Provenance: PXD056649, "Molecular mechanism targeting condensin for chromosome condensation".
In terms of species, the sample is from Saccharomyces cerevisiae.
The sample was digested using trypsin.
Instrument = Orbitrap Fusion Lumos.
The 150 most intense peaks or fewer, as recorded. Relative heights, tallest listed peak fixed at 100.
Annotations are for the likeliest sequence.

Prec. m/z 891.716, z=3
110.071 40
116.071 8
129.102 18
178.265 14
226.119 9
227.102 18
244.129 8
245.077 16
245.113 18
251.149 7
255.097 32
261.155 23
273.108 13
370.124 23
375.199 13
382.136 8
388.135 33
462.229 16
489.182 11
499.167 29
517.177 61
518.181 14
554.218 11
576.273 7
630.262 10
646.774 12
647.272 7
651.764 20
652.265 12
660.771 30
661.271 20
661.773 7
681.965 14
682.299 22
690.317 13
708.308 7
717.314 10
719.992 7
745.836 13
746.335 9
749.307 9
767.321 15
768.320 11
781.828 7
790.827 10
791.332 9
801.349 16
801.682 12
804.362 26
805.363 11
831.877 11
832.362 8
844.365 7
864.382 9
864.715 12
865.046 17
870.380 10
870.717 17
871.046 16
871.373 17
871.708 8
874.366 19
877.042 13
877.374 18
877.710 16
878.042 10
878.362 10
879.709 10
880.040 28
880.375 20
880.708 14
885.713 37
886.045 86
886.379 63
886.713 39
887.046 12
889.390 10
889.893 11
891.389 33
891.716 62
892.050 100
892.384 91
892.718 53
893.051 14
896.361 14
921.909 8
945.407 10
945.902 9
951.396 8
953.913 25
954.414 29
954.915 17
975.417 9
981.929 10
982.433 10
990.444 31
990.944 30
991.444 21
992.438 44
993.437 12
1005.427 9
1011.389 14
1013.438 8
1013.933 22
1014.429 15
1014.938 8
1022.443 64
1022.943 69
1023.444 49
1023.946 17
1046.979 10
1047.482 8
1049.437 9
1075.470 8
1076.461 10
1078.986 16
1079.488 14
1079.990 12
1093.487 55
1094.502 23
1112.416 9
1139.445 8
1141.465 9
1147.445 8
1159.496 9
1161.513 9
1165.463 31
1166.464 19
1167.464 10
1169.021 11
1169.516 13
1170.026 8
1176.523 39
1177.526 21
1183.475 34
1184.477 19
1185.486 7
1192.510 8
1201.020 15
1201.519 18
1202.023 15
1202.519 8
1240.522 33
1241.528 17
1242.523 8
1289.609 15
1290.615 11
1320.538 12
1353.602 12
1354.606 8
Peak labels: 110.071 = imm(H), 116.071 = a1, 129.102 = y1-H2O, 244.129 = y2-NH3, 245.077 = int ED, 245.113 = a2, 251.149 = int IH, 255.097 = b2-H2O, 261.155 = y2, 273.108 = b2, 370.124 = b3-H2O, 375.199 = y3, 382.136 = int HED, 388.135 = b3, 462.229 = y4, 489.182 = a4, 499.167 = b4-H2O, 517.177 = b4, 518.181 = b4+i, 576.273 = y5, 630.262 = b5, 651.764 = b11-H2O^2, 652.265 = b11-H2O^2+i, 660.771 = b11^2, 661.271 = b11^2+i, 661.773 = b11^2+2i, 690.317 = y6, 708.308 = b12-H2O^2, 717.314 = b12^2, 745.836 = y13^2, 746.335 = y13^2+i, 749.307 = b6-H2O, 767.321 = b6, 768.320 = b6+i, 781.828 = b13-H2O^2, 790.827 = b13^2, 791.332 = b13^2+i, 804.362 = y7, 805.363 = y7+i, 831.877 = y15^2, 870.380 = parent-CH4SO^3, 870.717 = parent-CH4SO^3+i, 871.046 = parent-CH4SO^3+2i, 871.373 = parent-CH4SO^3+3i, 874.366 = y8-NH3, 885.713 = parent-H2O^3, 886.045 = parent-NH3^3, 886.379 = parent-NH3^3+i, 886.713 = parent-NH3^3+2i, 887.046 = parent-NH3^3+3i, 889.390 = y16^2, 889.893 = y16^2+i, 891.716 = parent^3, 892.050 = parent^3+i, 892.384 = parent^3+2i, 892.718 = parent^3+3i, 896.361 = b7, 921.909 = y17-CH4SO^2, 945.407 = y17-NH3^2, 945.902 = y17-NH3^2+i, 953.913 = y17^2, 954.414 = y17^2+i, 954.915 = y17^2+2i, 975.417 = y9-NH3, 990.444 = y18-CH4SO^2, 990.944 = y18-CH4SO^2+i, 991.444 = y18-CH4SO^2+2i, 992.438 = y9, 993.437 = y9+i, 1011.389 = b8, 1013.438 = y18-H2O^2, 1013.933 = y18-NH3^2, 1014.429 = y18-NH3^2+i, 1014.938 = y18-NH3^2+2i, 1022.443 = y18^2, 1022.943 = y18^2+i, 1023.444 = y18^2+2i, 1023.946 = y18^2+3i, 1046.979 = y19-CH4SO^2, 1047.482 = y19-CH4SO^2+i, 1049.437 = b18^2, 1075.470 = y10-H2O, 1076.461 = y10-NH3, 1078.986 = y19^2, 1079.488 = y19^2+i, 1079.990 = y19^2+2i, 1093.487 = y10, 1141.465 = b20-NH3^2, 1165.463 = b10-H2O, 1166.464 = b10-H2O+i, 1167.464 = b10-H2O+2i, 1169.021 = y21-CH4SO^2, 1169.516 = y21-CH4SO^2+i, 1170.026 = y21-CH4SO^2+2i, 1176.523 = y11-CH4SO, 1177.526 = y11-CH4SO+i, 1183.475 = b10, 1184.477 = b10+i, 1185.486 = b10+2i, 1192.510 = y21-NH3^2, 1201.020 = y21^2, 1201.519 = y21^2+i, 1202.023 = y21^2+2i, 1202.519 = y21^2+3i, 1240.522 = y11, 1241.528 = y11+i, 1242.523 = y11+2i, 1289.609 = y12-CH4SO, 1290.615 = y12-CH4SO+i, 1320.538 = b11, 1353.602 = y12, 1354.606 = y12+i
Leading candidate: [+42.0106]-TEDEIHEDTAHLM[+15.9949]TTSNNNSNNK
Match confidence: 0.80
Observed mass: 2672.126 Da